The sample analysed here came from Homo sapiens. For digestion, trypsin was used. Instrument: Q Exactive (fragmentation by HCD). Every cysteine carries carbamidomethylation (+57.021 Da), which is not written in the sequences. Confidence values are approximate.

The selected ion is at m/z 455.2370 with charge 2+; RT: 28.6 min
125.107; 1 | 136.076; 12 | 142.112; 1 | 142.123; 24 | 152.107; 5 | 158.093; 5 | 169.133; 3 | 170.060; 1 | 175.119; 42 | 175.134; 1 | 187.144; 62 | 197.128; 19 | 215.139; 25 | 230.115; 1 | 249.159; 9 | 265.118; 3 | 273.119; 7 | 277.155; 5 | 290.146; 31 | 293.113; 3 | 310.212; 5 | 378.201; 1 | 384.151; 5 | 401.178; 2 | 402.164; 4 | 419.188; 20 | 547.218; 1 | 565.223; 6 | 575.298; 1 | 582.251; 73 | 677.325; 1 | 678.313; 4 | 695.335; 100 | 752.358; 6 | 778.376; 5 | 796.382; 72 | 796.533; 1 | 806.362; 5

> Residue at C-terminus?
Residue: arginine (R).

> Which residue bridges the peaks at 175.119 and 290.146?
It works out to 115.027, which fits aspartate (D) (residue mass 115.027).

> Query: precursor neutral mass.
908.459 Da, where the mass equals 2 times (m/z − 1.00728).

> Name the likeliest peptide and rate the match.
ITLYEDR, 99%

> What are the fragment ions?
y5 695.335
y4 582.251
y6 796.382
a2 187.144
y1 175.119
y2 290.146
b2 215.139
y3 419.188
b2-H2O 197.128
imm(Y) 136.076
int(LY-CO) 249.159
y2-NH3 273.119
y4-NH3 565.223
y1-NH3 158.093
int(LY) 277.155
y6-H2O 778.376
b3-H2O 310.212
y3-NH3 402.164
y5-NH3 678.313
int(YE) 293.113
int(YE-CO) 265.118
y3-H2O 401.178
int(TLY) 378.201
y5-H2O 677.325

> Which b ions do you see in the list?
b2.